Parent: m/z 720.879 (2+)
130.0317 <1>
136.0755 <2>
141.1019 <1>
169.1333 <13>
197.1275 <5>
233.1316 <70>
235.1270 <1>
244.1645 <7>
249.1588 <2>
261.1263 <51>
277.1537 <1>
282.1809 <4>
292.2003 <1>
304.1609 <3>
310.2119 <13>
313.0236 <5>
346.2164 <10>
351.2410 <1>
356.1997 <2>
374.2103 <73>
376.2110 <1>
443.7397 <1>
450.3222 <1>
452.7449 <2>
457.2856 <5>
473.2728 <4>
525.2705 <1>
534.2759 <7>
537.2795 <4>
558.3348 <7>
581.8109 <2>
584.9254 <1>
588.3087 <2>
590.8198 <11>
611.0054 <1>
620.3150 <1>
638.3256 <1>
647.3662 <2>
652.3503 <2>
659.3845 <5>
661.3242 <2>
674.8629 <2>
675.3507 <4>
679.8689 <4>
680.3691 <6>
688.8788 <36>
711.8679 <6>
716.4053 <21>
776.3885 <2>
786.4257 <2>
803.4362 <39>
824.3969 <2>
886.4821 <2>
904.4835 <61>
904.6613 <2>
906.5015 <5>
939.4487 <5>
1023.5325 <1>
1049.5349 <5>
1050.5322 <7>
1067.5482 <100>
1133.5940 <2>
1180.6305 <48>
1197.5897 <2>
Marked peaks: [(136.0755, "immonium Y"), (197.1275, "b2-CH4SO"), (233.1316, "a2"), (244.1645, "y2"), (249.1588, "int IY-CO"), (261.1263, "b2"), (277.1537, "int IY"), (310.2119, "b3-CH4SO"), (346.2164, "a3"), (356.1997, "b3-H2O"), (374.2103, "b3"), (443.7397, "y9-H2O++"), (452.7449, "y9++"), (457.2856, "y4"), (473.2728, "b4-CH4SO"), (525.2705, "y10-H2O++"), (534.2759, "y10++"), (537.2795, "b4"), (558.3348, "y5"), (581.8109, "y11-H2O++"), (590.8198, "y11++"), (620.3150, "b5-H2O"), (638.3256, "b5"), (647.3662, "y12++"), (659.3845, "y6"), (688.8788, "p-CH4SO++"), (711.8679, "p-H2O++"), (716.4053, "y7"), (803.4362, "y8"), (886.4821, "y9-H2O"), (904.4835, "y9"), (1049.5349, "y10-H2O"), (1050.5322, "y10-H2O M+1"), (1067.5482, "y10"), (1133.5940, "b11-CH4SO"), (1180.6305, "y11"), (1197.5897, "b11")]
Peptide: M(+15.99)IIYTSGTTGRPK (0.99)
Formula: C62H105N17O20S | Theoretical neutral mass: 1439.7443 Da | Explained intensity: 89% | Bond coverage: 10 of 12 | Protein match: Malonate--CoA ligase ACSF3, mitochondrial (ACSF3, Q4G176) | Protein positions: 198-210 | Organism: Homo sapiens | Observed mass: 1439.743 Da | Residues whose order the peaks leave open: G10-R11, P12-K13

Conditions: Species sampled: Homo sapiens. Frag. method: HCD.